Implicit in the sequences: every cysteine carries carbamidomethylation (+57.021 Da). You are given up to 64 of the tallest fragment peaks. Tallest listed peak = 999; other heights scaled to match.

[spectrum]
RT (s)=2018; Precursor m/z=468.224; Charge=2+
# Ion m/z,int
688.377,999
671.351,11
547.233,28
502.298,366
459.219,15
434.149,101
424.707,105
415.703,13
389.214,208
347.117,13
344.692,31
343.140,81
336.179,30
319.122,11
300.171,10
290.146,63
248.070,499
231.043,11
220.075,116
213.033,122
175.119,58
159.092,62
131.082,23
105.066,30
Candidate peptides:
- SCWLVDR, secure, 99%
Elemental formula: C40H62N12O12S | Explained intensity: 91% | Bonds covered: 6 of 6
Annotated peaks: 175.119 (y1 +R); 290.146 (y2 +D); 389.214 (y3 +V); 502.298 (y4 +L); 688.377 (y5 +W); 344.692 (y5²⁺); 424.707 (y6²⁺ +C); 248.070 (b2 +SC); 434.149 (b3 +W); 547.233 (b4 +L); 671.351 (y5-NH3); 336.179 (y5-NH3²⁺); 415.703 (y6-H2O²⁺); 220.075 (a2); 459.219 (p-H2O²⁺); 300.171 (WL internal); 319.122 (CW-CO internal); 347.117 (CW internal); 159.092 (W immonium)

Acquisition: The sample: run type: standard. Peptides were fragmented with HCD. Material: synthetic peptides.